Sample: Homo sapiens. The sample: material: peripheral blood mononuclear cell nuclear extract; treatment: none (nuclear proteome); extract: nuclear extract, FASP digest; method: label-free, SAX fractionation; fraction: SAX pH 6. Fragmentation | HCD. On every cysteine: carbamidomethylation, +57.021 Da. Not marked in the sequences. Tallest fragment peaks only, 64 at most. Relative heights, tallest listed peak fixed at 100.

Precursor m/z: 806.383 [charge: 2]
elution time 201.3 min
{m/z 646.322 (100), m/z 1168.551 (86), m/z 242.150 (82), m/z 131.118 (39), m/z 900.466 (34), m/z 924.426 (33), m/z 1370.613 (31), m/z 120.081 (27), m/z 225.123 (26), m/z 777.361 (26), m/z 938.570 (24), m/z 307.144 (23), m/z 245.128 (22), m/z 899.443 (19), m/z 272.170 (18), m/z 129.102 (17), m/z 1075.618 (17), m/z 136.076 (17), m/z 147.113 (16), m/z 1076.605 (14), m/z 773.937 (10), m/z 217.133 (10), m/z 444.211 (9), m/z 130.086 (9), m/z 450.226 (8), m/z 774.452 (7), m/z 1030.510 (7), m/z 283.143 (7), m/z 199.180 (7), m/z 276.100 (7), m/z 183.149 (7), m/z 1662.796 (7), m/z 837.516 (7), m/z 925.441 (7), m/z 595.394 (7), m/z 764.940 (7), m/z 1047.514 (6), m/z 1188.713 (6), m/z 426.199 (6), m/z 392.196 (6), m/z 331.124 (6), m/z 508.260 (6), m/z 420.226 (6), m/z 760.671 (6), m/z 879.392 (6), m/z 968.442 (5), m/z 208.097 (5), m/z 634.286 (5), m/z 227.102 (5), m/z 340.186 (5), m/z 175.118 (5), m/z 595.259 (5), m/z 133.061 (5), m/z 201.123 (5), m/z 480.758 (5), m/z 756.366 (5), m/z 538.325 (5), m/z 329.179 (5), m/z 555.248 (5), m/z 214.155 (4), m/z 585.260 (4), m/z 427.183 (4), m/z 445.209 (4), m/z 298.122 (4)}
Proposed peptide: LQSDPFFMPEICK
How sure: very high
Competing matches: none in contention
Modifications: only the fixed ones
Bonds covered: 9 of 12
Organism: Homo sapiens
Neutral mass: 1610.751 Da
Stretches of unproven order: L1-Q2, P5-F6, P9-E10
Fragment assignments:
m/z 120.081: Imm-F
m/z 129.102: y_1-H2O
m/z 130.086: y_1-NH3
m/z 147.113: y_1
m/z 214.155: a_2
m/z 217.133: int(PF-CO)
m/z 225.123: b_2-NH3
m/z 227.102: int(PE)
m/z 242.150: b_2
m/z 245.128: int(PF)
m/z 307.144: y_2
m/z 329.179: b_3
m/z 331.124: int(QSD)
m/z 340.186: int(PEI)
m/z 392.196: int(PFF)
m/z 420.226: y_3
m/z 426.199: b_4-H2O
m/z 427.183: b_4-NH3
m/z 444.211: b_4
m/z 646.322: y_5
m/z 777.361: y_6
m/z 924.426: y_7
m/z 1168.551: y_9
m/z 1370.613: y_11